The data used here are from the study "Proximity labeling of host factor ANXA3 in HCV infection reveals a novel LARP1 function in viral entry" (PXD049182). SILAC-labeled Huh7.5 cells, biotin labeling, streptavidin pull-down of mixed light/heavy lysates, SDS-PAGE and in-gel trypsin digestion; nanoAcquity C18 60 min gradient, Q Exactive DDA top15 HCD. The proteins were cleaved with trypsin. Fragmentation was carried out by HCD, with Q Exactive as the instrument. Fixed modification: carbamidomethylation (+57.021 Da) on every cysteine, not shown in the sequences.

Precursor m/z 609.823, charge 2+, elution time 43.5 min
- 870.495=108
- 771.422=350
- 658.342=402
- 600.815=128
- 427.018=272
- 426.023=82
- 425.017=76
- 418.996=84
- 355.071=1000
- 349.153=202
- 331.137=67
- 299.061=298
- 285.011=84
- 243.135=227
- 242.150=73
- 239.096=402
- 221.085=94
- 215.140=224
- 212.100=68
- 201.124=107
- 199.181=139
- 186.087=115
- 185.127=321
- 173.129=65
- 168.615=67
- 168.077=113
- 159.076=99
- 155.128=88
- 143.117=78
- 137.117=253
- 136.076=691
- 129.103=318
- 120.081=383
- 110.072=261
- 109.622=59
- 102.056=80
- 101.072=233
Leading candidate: QGYVLSSIEGR[Label:13C(6)15N(4)] (high)
Mods: a heavy SILAC label on R11
Elemental formula: C46[13C]6H85N11[15N]4O18
Bonds covered: 6 of 10
Protein: Mitotic checkpoint protein BUB3 (BUB3, O43684)
Precursor neutral mass: 1217.631 Da
Order not shown by the fragments: Q1-G2, S6-E9
Interpreted peaks: 101.072: a1; 102.056: immonium E; 136.076: immonium Y; 168.077: b2-H2O; 185.127: y1; 186.087: b2; 242.150: y2; 331.137: b3-H2O; 349.153: b3; 600.815: precursor-H2O²⁺; 658.342: y6; 771.422: y7; 870.495: y8